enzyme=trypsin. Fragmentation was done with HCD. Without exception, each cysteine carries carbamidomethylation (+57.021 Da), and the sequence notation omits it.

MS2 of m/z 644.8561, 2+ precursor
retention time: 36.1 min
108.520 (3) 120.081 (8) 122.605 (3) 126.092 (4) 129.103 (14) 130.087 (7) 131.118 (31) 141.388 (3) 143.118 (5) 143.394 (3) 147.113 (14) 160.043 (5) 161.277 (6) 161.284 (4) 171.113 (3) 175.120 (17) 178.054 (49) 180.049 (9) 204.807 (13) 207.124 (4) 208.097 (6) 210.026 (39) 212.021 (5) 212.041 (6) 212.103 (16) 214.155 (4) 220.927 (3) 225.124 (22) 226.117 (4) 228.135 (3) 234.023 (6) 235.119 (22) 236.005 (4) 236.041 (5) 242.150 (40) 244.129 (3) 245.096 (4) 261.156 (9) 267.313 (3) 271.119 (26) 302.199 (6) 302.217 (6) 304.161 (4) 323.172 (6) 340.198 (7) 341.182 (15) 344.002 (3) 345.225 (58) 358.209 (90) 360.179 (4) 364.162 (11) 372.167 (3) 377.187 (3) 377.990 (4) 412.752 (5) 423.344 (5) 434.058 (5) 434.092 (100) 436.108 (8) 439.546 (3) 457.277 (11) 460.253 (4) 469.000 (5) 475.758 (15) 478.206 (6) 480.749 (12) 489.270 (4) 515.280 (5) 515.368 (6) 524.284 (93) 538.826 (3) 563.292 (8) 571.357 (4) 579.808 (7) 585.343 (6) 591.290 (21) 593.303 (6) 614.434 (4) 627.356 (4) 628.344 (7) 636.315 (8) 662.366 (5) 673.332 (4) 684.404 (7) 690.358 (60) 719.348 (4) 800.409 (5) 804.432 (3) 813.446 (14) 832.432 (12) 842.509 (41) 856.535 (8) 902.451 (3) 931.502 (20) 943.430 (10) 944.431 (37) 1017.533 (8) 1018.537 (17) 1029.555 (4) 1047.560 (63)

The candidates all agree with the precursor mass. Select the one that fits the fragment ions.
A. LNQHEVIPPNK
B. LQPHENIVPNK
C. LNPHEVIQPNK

Option: B; peptide: LQPHENIVPNK. Matched b and y ions: 5 for A, 14 for B and 7 for C.

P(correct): 0.99
Fragment assignments:
  524.284 y9^2
  358.209 y3
  1047.560 y9
  690.358 PHENIV internal
  242.150 b2
  225.124 b2-NH3
  591.290 PHENI internal
  931.502 b8
  475.758 y8^2
  341.182 y3-NH3
  147.113 y1
  813.446 y7
  129.103 y1-H2O
  832.432 b7
  364.162 PHE internal
  457.277 y4
  261.156 y2
  563.292 b10-NH3^2
  684.404 y6
  130.087 y1-NH3
  340.198 y3-H2O
  478.206 PHEN internal
  515.280 y9-H2O^2
  360.179 b6^2
  214.155 a2
  719.348 b6
  1029.555 y9-H2O
  244.129 y2-NH3
  804.432 a7